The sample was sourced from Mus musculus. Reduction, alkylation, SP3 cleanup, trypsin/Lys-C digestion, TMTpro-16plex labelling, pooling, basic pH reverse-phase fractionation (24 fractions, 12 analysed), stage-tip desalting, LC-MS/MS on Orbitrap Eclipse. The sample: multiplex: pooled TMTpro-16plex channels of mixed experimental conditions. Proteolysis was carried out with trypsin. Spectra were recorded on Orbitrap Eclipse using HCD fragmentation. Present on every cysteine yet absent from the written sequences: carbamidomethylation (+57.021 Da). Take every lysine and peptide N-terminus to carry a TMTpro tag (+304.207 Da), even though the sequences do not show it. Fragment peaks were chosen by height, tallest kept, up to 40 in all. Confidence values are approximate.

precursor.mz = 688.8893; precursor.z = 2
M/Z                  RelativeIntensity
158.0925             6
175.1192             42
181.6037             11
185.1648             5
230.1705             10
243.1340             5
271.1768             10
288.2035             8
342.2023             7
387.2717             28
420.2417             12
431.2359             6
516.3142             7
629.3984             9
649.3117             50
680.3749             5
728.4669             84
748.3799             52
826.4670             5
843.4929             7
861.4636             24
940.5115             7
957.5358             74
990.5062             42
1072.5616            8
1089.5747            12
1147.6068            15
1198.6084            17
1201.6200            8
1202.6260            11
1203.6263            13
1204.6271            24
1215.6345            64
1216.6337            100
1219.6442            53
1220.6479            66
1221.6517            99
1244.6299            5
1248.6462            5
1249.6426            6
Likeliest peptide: DNDVIEVLR
Confidence: secure, 99%
Modifications: only the fixed ones; Formula: C53[13C]7H102N14[15N]2O20; Monoisotopic mass: 1375.7632 Da; Error: +0.6 ppm; Bonds covered: 8 of 8; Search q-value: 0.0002; Organism: Mus musculus; Neutral mass: 1375.764 Da; Order not shown by the fragments: none
Identified fragments:
m/z 158.0925: y1-NH3
m/z 175.1192: y1
m/z 243.1340: internal IE
m/z 271.1768: y2-NH3
m/z 288.2035: y2
m/z 342.2023: internal VIE
m/z 387.2717: y3
m/z 420.2417: b1
m/z 516.3142: y4
m/z 629.3984: y5
m/z 649.3117: b3
m/z 680.3749: precursor-NH3^2
m/z 728.4669: y6
m/z 748.3799: b4
m/z 826.4670: y7-NH3
m/z 843.4929: y7
m/z 861.4636: b5
m/z 940.5115: y8-NH3
m/z 957.5358: y8
m/z 990.5062: b6
m/z 1089.5747: b7